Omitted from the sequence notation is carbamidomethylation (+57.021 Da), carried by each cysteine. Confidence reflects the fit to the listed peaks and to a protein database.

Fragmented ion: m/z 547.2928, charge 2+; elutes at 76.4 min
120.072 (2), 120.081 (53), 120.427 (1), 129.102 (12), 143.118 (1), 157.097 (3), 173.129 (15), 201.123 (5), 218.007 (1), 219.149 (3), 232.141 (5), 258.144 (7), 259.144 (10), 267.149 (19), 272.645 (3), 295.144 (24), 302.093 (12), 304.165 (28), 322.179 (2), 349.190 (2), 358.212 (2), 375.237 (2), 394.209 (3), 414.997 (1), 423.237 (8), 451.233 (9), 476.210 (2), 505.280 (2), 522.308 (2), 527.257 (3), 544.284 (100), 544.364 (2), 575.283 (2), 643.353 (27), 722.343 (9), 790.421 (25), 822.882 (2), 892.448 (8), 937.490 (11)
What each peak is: y2 +GR 232.141, y5 +PNT 544.284, y5^2+ 272.645, y6 +V 643.353, y6^2+ 322.179, y7 +F 790.421, y8 +F 937.490, b2 +GV 157.097, b3 +F 304.165, b4 +F 451.233, y5-NH3 527.257, a2 129.102, a4 423.237, internal FF-CO 267.149, internal FF 295.144, F immonium 120.081
Candidate: GVFFVPNTGR
Confidence: confident
Precursor mass error: -0.5 ppm; Bonds covered: 5 of 9; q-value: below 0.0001; Protein match: HAD family hydrolase (BSQ49_00970, A0A3Q8CC13); Protein positions: 35-44; Observed mass: 1092.571 Da; Order taken from the database: G1-V2, P6-T8, G9-R10
Another precursor seems to contribute: SIGIFVEDGR (2+), giving b2 201.123, b3 258.144, y4 476.210, y5 575.283, y6 722.343, y8 892.448

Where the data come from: Recorded for this sample: organism: Liquorilactobacillus hordei; strain: TMW 1.1822; material: whole culture cells; treatment: none (single culture); time: 10 hour; medium: water kefir medium. Peptides were produced with trypsin as the protease. Instrument = Q Exactive HF; fragmentation = HCD.